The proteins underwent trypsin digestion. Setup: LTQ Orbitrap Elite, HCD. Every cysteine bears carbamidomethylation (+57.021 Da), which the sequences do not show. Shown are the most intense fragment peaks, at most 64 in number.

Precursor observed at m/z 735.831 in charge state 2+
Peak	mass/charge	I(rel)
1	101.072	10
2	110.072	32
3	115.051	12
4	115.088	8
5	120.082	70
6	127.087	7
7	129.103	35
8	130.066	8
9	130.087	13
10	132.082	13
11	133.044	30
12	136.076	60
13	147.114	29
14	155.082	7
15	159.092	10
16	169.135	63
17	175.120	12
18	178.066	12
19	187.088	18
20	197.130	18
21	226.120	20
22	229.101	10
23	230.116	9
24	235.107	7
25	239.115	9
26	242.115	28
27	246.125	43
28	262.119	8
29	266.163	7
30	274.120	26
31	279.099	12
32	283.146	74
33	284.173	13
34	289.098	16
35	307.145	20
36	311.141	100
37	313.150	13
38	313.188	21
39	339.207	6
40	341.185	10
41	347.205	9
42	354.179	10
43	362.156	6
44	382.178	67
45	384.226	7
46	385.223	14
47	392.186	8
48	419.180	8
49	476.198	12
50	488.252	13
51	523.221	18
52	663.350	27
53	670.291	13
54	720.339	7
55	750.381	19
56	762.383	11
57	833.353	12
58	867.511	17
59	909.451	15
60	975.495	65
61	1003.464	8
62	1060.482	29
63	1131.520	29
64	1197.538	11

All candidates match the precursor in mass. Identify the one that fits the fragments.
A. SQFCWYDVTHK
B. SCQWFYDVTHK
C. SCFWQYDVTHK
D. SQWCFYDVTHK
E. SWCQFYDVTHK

(E)
Matched b and y ions per candidate: 4 for A, 5 for B, 4 for C, 5 for D and 7 for E.

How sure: confident, 99%
Identified fragments: 120.082 = immonium F; 136.076 = immonium Y; 246.125 = a2; 129.103 = y1-H2O; 110.072 = immonium H; 133.044 = immonium C(cam); 147.114 = y1; 274.120 = b2; 909.451 = y7; 385.223 = y3; 130.087 = y1-NH3; 284.173 = y2; 1197.538 = y9; 762.383 = y6; 101.072 = immonium Q; 159.092 = immonium W; 266.163 = y2-H2O
Probable co-eluting peptide: SGPVAGGIYFSECK, charge 2, m/z 736.35; its peaks: 242.115 = b3; 307.145 = y2; 341.185 = b4; 523.221 = y4; 670.291 = y5; 833.353 = y6; 1003.464 = y8; 1060.482 = y9; 1131.520 = y10